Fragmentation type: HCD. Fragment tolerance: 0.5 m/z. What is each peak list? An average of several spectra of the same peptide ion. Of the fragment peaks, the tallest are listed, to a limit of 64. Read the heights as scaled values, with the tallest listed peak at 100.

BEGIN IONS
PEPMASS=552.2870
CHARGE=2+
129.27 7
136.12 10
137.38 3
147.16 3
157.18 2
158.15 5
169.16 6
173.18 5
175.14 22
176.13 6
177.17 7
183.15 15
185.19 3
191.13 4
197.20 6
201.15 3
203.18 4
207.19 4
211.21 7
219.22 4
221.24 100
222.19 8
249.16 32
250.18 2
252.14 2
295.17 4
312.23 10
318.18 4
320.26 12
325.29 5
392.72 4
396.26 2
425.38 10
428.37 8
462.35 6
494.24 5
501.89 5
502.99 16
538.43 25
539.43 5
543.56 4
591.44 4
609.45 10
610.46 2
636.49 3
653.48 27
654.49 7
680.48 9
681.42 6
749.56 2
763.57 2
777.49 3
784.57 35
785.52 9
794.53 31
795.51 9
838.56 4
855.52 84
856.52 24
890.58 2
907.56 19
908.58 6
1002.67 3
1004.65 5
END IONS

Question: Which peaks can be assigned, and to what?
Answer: 221.24 a2, 855.52 y7, 784.57 y6, 249.16 b2, 653.48 y5, 538.43 y4, 856.52 y7+i, 175.14 y1, 320.26 b3, 425.38 y3, 312.23 y2, 785.52 y6+i, 428.37 y7(2+), 654.49 y5+i, 539.43 y4+i, 501.89 y8(2+), 158.15 y1-NH3, 295.17 y2-NH3, 838.56 y7-NH3, 636.49 y5-NH3, 1002.67 y8, 157.18 y1-H2O

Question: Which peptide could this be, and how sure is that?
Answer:
* TFAMDLLHR: 99%

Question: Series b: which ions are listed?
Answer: b2 and b3.

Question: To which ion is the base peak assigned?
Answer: The peak at m/z 221.24 is the ion a2, which here means the first 2 residues (TF), charge 1+, minus CO.

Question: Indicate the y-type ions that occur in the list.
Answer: y1, y2, y3, y4, y5, y6, y7 and y8.

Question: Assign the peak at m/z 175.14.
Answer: The peak at m/z 175.14 is y1: the last residue (R), charge 1+.